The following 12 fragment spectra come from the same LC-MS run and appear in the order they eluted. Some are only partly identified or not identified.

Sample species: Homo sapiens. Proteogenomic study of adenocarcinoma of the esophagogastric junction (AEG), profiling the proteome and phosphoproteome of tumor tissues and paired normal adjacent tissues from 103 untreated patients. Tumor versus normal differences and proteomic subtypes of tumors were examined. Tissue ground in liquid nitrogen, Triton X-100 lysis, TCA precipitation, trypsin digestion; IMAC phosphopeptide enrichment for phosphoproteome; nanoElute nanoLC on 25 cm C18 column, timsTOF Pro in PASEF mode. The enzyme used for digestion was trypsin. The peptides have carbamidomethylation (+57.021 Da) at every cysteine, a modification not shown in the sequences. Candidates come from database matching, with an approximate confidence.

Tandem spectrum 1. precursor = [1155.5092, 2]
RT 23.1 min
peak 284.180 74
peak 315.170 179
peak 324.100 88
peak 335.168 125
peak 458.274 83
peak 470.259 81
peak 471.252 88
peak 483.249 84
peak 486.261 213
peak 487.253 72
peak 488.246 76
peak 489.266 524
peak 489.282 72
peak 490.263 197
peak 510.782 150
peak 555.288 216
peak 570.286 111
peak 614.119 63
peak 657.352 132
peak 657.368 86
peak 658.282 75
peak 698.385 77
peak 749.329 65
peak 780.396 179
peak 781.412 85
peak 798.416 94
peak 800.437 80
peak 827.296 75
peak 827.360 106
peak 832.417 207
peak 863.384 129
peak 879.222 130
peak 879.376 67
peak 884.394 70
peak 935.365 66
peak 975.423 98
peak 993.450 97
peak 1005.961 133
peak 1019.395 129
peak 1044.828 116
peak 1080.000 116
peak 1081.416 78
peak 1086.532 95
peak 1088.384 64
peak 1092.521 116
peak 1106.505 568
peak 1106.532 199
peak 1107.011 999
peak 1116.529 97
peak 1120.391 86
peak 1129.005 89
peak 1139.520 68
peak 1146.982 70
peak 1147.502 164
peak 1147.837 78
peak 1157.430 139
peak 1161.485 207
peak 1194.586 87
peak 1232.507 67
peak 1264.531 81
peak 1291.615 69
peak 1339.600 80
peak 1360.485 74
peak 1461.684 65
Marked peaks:
y5-18	471.252
b4	486.261
y5	489.266
b5-98	555.288
y7	657.352
b7-98	780.396
b8	975.423
prec-98^2+	1106.505
prec-98^2+ 13C	1107.011
prec-17^2+	1146.982
b10	1161.485
y13	1264.531
Interpretation: RESIS[Phospho]PQPADSACSSPAPSTGK 90%
PTMs: phosphorylation on S5
Precursor error: +1.9 ppm
From protein: Sentrin-specific protease 6 (SENP6, Q9GZR1)

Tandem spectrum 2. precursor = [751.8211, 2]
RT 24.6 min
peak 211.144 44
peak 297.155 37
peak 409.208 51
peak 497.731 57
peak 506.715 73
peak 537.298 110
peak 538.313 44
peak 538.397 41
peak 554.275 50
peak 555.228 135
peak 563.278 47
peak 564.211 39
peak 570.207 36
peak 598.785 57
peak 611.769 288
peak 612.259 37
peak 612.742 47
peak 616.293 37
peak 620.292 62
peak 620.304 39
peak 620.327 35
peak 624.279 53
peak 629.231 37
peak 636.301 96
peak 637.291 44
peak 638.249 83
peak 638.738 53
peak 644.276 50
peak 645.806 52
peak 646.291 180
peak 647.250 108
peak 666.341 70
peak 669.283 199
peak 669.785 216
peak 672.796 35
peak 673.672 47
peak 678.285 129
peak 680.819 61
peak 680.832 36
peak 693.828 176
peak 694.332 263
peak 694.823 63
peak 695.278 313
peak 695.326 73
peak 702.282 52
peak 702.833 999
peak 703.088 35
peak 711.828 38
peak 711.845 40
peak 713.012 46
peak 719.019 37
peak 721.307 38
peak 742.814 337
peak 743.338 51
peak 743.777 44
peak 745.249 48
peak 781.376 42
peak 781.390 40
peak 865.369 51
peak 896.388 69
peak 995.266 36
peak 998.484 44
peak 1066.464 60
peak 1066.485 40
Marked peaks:
b2	211.144
y3	409.208
y4	537.298
b10^2+	611.769
b11-98^2+	620.292
y10-17^2+	638.249
y11-98^2+	646.291
y5	666.341
b11^2+	669.283
b11^2+ 13C	669.785
y11^2+	695.278
prec-98^2+	702.833
prec-18^2+	742.814
y6	781.376
y7	896.388
y9-98	1066.464
Interpretation: LPQTS[Phospho]DDEKKDF 70% / LPQT[Phospho]SDDEKKDF 25%
From protein: SRA stem-loop-interacting RNA-binding protein, mitochondrial (SLIRP, Q9GZT3)

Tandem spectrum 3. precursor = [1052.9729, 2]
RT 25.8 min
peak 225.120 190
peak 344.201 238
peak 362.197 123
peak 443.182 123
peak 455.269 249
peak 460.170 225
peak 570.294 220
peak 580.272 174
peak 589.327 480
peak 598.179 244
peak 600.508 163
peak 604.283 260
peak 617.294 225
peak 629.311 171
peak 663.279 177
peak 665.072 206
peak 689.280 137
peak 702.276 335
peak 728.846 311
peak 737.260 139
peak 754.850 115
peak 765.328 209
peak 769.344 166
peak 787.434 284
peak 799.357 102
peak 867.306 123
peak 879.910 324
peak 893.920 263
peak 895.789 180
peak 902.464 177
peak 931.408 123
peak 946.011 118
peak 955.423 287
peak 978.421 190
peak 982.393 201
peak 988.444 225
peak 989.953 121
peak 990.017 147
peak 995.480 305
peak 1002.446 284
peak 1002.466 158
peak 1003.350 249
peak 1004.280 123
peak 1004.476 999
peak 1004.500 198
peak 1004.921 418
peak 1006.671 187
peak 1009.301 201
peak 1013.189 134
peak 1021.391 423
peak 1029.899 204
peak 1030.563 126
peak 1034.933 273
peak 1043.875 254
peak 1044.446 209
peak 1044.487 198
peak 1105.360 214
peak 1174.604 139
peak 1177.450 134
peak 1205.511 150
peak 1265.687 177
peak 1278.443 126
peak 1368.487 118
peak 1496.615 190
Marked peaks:
b2-17	225.120
y3	362.197
y5	589.327
y7	787.434
y8	902.464
y9	1030.563
prec-17^2+	1044.446
Interpretation: LQTASDES[Phospho]YKDPTNIQSK 35% / LQTAS[Phospho]DESYKDPTNIQSK 30% / LQT[Phospho]ASDESYKDPTNIQSK 25%
From protein: Spectrin alpha chain, non-erythrocytic 1 (SPTAN1, Q13813)

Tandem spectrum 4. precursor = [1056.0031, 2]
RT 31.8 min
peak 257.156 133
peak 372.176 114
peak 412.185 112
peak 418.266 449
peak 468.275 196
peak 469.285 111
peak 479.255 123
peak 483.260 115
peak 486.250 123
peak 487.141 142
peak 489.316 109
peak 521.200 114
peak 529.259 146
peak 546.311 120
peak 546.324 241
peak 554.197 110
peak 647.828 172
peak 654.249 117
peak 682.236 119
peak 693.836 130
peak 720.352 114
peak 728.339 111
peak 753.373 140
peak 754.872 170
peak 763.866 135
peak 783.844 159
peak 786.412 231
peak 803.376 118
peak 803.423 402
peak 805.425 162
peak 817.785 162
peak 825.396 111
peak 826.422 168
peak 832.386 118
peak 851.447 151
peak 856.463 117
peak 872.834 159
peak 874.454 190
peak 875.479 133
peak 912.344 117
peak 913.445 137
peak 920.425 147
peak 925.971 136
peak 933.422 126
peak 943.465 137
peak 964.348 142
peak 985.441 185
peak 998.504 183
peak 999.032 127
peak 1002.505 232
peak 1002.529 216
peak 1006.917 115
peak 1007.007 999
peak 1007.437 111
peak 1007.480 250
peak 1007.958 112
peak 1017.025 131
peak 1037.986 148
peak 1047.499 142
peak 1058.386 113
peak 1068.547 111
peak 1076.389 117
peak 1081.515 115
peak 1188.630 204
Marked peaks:
b2	257.156
internal EEL	372.176
y4	418.266
y6	546.324
a5	654.249
b5	682.236
y8-17	786.412
y8	803.423
b7-98	825.396
y9-18	856.463
y9	874.454
y10	1002.529
prec-98^2+	1007.007
prec-17^2+	1047.499
y12	1188.630
Interpretation: KQS[Phospho]EELQSVQAQEGALGTK 90%
PTMs: phosphorylation on S3
Precursor error: -1.3 ppm
From protein: Centromere protein O (CENPO, Q9BU64)

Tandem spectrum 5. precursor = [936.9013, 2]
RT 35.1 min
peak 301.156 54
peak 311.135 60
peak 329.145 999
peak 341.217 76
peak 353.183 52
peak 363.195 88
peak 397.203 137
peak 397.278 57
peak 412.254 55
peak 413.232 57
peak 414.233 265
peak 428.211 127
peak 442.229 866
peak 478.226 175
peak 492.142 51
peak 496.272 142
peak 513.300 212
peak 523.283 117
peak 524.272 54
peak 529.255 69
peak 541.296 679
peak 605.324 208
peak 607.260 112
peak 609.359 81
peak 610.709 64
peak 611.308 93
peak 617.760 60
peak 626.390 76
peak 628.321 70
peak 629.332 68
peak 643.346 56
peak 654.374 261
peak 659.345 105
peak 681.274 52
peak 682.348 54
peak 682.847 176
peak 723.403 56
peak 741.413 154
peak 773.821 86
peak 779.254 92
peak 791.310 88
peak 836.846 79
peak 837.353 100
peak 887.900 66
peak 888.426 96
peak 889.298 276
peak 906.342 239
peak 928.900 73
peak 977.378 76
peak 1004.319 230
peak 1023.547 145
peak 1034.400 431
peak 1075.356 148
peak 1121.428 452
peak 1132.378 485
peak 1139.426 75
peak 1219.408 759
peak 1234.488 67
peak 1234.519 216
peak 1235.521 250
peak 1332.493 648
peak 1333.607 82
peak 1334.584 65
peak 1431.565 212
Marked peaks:
b3-18	311.135
b3	329.145
internal QLV	341.217
y3	363.195
a4	414.233
b4	442.229
y4	478.226
a5	513.300
b5-18	523.283
b5-17	524.272
b5	541.296
y12-98^2+	617.760
a6	626.390
b6	654.374
b7-18	723.403
b7	741.413
y7-98	791.310
prec-98^2+	887.900
y7	889.298
y8-98	906.342
y9-98	977.378
y8	1004.319
y10-98	1034.400
y9	1075.356
y11-98	1121.428
y10	1132.378
y11	1219.408
y12-98	1234.519
y12-98 13C	1235.521
y12	1332.493
y13	1431.565
Interpretation: AEQLVLSGADS[Phospho]DEDTSR 99%
PTMs: phosphorylation on S11
Precursor error: +5.0 ppm
From protein: Isoform 2 of Protein cordon-bleu (COBL, O75128-2)

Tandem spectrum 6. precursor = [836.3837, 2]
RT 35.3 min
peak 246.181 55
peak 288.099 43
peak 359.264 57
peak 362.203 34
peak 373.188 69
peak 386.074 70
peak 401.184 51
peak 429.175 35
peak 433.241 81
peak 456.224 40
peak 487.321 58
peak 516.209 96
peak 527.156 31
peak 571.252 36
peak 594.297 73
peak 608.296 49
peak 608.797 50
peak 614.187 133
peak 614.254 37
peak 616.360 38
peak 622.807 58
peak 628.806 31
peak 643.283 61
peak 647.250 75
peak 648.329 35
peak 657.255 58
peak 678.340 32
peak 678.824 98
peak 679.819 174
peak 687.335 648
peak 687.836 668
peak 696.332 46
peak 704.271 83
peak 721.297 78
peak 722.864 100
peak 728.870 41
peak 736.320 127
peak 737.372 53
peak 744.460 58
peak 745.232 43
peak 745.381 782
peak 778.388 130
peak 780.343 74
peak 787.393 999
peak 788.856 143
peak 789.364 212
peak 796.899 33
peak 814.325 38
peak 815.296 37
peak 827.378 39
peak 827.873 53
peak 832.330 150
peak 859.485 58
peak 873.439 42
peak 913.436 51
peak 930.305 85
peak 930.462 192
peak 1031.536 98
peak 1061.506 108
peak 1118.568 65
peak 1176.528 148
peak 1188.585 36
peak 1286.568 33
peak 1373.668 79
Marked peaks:
y2	246.181
y3	359.264
b4-98	456.224
y4	487.321
y11-98^2+	594.297
y5	616.360
y11^2+	643.283
b11^2+	657.255
y12-98^2+	687.335
y12-98^2+ 13C	687.836
y12^2+	736.320
y6	744.460
prec-98^2+	787.393
prec-18^2+	827.378
prec-17^2+	827.873
y7	859.485
y9	1031.536
y10	1118.568
y12-98	1373.668
Interpretation: TVWS[Phospho]SGDDKEQLVK 98%
PTMs: phosphorylation on S4
Precursor error: -1.5 ppm
From protein: Kunitz-type protease inhibitor 2 (SPINT2, O43291)

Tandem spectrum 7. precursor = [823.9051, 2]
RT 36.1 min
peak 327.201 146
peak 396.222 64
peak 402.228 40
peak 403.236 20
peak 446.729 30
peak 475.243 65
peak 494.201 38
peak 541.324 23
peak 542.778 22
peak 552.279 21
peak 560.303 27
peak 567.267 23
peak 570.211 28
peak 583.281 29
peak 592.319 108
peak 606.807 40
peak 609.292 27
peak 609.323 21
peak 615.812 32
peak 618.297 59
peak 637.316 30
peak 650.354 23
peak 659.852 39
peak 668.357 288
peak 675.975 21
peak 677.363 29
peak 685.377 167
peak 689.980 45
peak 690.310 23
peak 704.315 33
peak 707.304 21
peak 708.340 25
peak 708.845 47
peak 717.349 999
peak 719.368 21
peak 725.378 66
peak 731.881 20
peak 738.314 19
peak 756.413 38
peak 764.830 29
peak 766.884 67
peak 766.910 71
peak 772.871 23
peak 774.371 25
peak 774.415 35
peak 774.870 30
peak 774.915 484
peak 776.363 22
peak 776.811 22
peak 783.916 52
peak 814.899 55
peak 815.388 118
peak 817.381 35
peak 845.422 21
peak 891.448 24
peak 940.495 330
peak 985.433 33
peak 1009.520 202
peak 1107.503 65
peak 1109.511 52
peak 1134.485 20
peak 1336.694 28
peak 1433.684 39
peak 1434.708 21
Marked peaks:
internal PTK	327.201
internal APIN	396.222
y3	475.243
internal PTKS[Phospho]	494.201
y10-18^2+	609.292
y10^2+	618.297
y5-17	668.357
y5	685.377
b6	707.304
y12-18^2+	708.340
y12-17^2+	708.845
y12^2+	717.349
y6	756.413
y13^2+	766.884
prec-98^2+	774.915
prec-18^2+	814.899
prec-17^2+	815.388
y8	940.495
y9-98	1009.520
y9	1107.503
y12	1433.684
Interpretation: NVPTKS[Phospho]PSAPINWR 99%
PTMs: phosphorylation on S6
Precursor error: -1.3 ppm
From protein: Mitogen-activated protein kinase kinase kinase 3 (MAP3K3, Q99759)

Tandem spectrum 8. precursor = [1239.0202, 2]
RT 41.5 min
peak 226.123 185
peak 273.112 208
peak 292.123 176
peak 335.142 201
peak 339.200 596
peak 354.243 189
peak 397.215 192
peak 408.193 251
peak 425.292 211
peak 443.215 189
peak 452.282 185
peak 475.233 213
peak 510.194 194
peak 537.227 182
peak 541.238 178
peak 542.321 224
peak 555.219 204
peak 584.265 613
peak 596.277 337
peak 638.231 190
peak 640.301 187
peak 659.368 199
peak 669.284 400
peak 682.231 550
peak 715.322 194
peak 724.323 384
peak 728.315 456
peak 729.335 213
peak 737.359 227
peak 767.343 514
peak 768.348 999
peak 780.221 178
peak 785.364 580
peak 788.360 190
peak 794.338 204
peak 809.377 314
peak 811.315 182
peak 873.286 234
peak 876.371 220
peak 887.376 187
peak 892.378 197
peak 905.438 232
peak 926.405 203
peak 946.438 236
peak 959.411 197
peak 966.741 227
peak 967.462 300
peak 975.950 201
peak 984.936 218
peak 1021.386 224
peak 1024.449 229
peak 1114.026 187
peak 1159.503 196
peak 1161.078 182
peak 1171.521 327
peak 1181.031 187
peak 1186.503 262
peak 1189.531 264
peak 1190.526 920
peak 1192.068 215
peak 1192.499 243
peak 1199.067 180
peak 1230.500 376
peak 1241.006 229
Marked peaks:
b6-17	638.231
b7	768.348
y18^2+	1024.449
prec-17^2+	1230.500
Interpretation: DGEQPQILLEDSSAGEDS[Phospho]VHDR 50% / DGEQPQILLEDS[Phospho]SAGEDSVHDR 5% / DGEQPQILLEDSS[Phospho]AGEDSVHDR 5%

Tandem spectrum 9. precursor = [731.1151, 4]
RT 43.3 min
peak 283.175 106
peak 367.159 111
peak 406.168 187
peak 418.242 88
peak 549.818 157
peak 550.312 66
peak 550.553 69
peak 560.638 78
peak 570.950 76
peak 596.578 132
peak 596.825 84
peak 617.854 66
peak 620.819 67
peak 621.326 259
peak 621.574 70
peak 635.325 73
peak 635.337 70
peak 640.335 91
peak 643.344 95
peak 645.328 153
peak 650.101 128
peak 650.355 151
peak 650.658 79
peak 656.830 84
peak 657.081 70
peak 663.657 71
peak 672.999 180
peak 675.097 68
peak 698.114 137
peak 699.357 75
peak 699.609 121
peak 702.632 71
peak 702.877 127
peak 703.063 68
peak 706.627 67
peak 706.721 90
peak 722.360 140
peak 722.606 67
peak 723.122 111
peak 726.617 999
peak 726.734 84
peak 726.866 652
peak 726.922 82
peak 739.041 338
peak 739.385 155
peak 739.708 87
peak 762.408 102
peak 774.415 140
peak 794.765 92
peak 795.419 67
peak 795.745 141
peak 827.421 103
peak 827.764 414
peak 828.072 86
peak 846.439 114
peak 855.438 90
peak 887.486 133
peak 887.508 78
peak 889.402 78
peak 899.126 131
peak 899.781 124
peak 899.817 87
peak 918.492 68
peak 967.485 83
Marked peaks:
internal PGK	283.175
b4-98	367.159
y4	418.242
y11^2+	617.854
prec-98^4+	706.627
prec-18^4+	726.617
prec-17^4+	726.866
y7	774.415
b17-98^2+	795.419
y8	887.486
y26^3+	899.126
y17-17^2+	918.492
Interpretation: EPAS[Phospho]GPPAPGKPPHISSHPLLQDLAATR 20% / EPASGPPAPGKPPHISS[Phospho]HPLLQDLAATR 20% / EPASGPPAPGKPPHIS[Phospho]SHPLLQDLAATR 15%

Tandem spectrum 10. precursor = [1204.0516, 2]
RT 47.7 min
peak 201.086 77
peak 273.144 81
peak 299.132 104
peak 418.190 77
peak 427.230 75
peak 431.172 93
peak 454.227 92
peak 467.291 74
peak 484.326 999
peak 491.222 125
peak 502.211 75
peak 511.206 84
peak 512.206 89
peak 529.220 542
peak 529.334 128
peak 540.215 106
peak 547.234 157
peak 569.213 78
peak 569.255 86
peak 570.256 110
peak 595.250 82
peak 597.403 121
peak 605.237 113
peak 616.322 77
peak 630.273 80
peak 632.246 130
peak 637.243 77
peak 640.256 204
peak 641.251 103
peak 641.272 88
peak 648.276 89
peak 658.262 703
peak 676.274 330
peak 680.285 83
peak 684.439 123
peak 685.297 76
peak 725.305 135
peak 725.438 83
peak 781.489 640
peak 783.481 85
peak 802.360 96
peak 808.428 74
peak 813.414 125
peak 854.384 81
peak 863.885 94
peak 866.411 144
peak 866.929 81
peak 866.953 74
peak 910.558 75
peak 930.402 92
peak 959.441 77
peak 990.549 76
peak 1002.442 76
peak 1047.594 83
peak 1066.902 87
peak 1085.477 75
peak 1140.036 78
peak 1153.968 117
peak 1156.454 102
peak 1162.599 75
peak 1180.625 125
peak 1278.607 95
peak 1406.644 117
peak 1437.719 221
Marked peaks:
internal AE	201.086
b4-18	299.132
internal AETE	431.172
internal PVEQ	454.227
y4-17	467.291
y4	484.326
b6-18	529.220
b6	547.234
internal PVEQD	569.255
y5	597.403
a7	648.276
b7-18	658.262
b7	676.274
y6	684.439
y7	781.489
b9-18	854.384
y15^2+	866.411
y11-98	1180.625
y11	1278.607
y12	1406.644
y13-98	1437.719
Interpretation: SGTAETEPVEQDSS[Phospho]QPSLPLVR 55% / SGTAETEPVEQDS[Phospho]SQPSLPLVR 35%
From protein: TP53-binding protein 1 (TP53BP1, Q12888)

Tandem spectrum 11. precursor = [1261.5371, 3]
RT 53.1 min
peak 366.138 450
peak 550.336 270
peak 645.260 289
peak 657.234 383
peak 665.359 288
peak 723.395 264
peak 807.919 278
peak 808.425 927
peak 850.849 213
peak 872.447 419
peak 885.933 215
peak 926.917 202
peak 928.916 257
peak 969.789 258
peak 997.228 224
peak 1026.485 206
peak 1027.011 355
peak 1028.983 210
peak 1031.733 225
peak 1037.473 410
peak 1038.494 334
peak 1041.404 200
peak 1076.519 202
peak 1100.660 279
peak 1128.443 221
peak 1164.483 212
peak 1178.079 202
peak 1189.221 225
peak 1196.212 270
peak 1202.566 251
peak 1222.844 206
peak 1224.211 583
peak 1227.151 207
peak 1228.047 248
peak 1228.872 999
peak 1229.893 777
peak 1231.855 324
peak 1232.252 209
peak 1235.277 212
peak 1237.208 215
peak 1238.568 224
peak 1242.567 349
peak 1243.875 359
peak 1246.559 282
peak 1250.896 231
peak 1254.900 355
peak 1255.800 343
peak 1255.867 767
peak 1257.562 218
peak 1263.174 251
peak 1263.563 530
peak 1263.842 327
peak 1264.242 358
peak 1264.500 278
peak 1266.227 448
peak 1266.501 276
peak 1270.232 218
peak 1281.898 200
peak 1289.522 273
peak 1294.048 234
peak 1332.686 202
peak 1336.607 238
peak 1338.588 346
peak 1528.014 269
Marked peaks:
b5	550.336
b6	665.359
y15^2+	807.919
prec-98^3+	1228.872
b11-18	1242.567
prec-17^3+	1255.867
y12	1332.686
Interpretation: LLSVHDFDFEGDS[Phospho]DDS[Phospho]TQPQGHSLHLSSVPEAR 15% / LLSVHDFDFEGDSDDSTQPQGHSLHLS[Phospho]S[Phospho]VPEAR 10% / LLSVHDFDFEGDSDDSTQPQGHS[Phospho]LHLS[Phospho]SVPEAR 10% / LLSVHDFDFEGDS[Phospho]DDST[Phospho]QPQGHSLHLSSVPEAR 5%

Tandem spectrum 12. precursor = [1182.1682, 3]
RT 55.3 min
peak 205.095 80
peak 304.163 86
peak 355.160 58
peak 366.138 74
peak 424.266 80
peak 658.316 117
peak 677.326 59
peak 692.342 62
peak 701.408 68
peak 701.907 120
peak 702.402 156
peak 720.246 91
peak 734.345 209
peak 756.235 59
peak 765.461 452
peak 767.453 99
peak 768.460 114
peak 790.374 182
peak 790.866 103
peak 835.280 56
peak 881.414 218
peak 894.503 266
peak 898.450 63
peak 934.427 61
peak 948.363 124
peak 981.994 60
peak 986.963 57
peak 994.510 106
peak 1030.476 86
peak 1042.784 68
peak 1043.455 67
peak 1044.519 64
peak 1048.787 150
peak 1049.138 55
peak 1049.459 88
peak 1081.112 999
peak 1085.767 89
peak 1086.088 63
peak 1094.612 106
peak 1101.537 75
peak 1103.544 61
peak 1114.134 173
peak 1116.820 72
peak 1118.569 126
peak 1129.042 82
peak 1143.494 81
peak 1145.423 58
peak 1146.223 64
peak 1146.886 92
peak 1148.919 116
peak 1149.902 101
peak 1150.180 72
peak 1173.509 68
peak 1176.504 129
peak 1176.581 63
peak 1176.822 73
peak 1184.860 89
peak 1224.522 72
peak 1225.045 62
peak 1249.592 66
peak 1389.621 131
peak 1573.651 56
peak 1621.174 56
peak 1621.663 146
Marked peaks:
b2	205.095
b3	304.163
b7	658.316
y5	677.326
y6	734.345
y7	881.414
y8	994.510
y17-17^2+	1043.455
y29^3+	1081.112
y30^3+	1114.134
y20^2+	1173.509
prec-17^3+	1176.504
y10-18	1249.592
y29^2+	1621.174
b17-98	1621.663
Interpretation: GFVPAGESS[Phospho]SEAGGENYKDADECLLFGQEICK 30% / GFVPAGESSS[Phospho]EAGGENYKDADECLLFGQEICK 25% / GFVPAGES[Phospho]SSEAGGENYKDADECLLFGQEICK 25% / GFVPAGESSSEAGGENY[Phospho]KDADECLLFGQEICK 10%
From protein: Latent-transforming growth factor beta-binding protein 1 (LTBP1, Q14766)